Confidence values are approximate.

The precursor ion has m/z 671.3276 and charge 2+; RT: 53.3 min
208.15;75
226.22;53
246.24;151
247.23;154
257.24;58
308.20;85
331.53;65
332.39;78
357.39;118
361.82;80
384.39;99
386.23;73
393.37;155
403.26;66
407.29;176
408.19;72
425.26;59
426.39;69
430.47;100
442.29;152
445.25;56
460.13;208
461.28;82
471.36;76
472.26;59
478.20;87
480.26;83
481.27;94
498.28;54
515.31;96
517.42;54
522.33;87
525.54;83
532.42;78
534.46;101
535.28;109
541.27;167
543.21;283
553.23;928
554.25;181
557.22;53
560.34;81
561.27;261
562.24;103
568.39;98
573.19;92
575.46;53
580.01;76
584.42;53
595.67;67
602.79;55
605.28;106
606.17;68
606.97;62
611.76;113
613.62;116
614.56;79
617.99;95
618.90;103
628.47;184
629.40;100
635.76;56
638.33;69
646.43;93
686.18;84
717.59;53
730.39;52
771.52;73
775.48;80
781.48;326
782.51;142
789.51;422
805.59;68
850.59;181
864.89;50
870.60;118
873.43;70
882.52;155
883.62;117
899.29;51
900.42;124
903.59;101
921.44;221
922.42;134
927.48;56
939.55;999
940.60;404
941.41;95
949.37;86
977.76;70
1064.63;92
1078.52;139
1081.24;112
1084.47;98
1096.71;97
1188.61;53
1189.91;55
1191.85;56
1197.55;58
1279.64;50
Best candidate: (-17.03)-QYKGTLDC(+57.02)FVK, 0.99
Modified residues: cyclisation to pyroglutamate on the N-terminus and carbamidomethylation on C8
Formula: C61H92N14O18S
Precursor error: -2.1 ppm
Cleavages seen: 7 of 10
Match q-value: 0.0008
Neutral mass: 1340.641 Da
Order not shown by the fragments: Q1-Y2, L6-D7, V10-K11
What each peak is:
246.24 y2 +VK
393.37 y3 +F
553.23 y4 +C(+57.02)
781.48 y6 +LD
882.52 y7 +T
939.55 y8 +G
534.46 y9(2+) +K
403.26 b3 +(-17.03)-QYK
561.27 b5 +GT
789.51 b7 +LD
949.37 b8 +C(+57.02)
535.28 y4-H2O
257.24 b2-H2O
386.23 b3-NH3
442.29 b4-H2O
771.52 b7-H2O
1078.52 b9-H2O
247.23 a2
646.43 a6
921.44 a8 or y8-H2O
554.25 y4+i
562.24 b5+i
782.51 y6+i
940.60 y8+i

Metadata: The sample was taken from Sus scrofa domesticus. Conditions of this sample: strain: Pietrain; material: epididymal spermatozoa; health: mature fertile; fraction: gel band 19; extract: SDS extraction, SDS-PAGE in-gel tryptic digest. Proteolysis was carried out with trypsin. Spectra were recorded on LTQ Orbitrap Velos using CID fragmentation. Fragments were measured at unit resolution, so match them within 0.5 m/z.